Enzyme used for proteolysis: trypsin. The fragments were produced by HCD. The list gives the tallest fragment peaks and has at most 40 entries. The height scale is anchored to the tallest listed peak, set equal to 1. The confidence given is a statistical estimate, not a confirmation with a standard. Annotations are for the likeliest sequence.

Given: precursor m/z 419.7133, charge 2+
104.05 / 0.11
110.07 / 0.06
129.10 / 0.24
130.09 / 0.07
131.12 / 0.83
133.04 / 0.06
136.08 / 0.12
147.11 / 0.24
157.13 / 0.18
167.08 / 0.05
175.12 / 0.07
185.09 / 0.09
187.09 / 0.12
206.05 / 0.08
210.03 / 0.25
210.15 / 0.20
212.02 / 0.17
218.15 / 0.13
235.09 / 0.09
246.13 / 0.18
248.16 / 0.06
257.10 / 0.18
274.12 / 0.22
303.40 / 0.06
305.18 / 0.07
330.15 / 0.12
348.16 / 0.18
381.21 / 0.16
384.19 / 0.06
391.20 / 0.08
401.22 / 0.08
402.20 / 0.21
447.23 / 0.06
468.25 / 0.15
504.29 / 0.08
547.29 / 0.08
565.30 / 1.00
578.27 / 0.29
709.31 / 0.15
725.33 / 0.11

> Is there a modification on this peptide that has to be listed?
Yes. Mods: carbamidomethylation on C2.

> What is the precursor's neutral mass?
The m/z less the proton mass (1.00728), all multiplied by 2, is 837.412 Da.

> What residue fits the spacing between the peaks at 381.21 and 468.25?
The difference is 87.04, which corresponds to serine (S), residue mass 87.03.

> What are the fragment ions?
y_1 +K 147.11
y_2 +A 218.15
y_3 +Y 381.21
y_4 +S 468.25
y_5 +P 565.30
y_6 +C(cam) 725.33
b_2 +LC(cam) 274.12
y_1-H2O 129.10
y_1-NH3 130.09
y_5-H2O 547.29
a_2 246.13
internal PSY-H2O 330.15
internal PSY 348.16
C(cam) immonium 133.04
Y immonium 136.08

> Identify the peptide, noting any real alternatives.
LC(cam)PSYAK
ID confidence: 99%

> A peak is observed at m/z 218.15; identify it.
The peak at m/z 218.15 belongs to y_2, i.e. the last 2 residues (AK), charge 1+.

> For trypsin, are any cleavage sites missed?
Zero.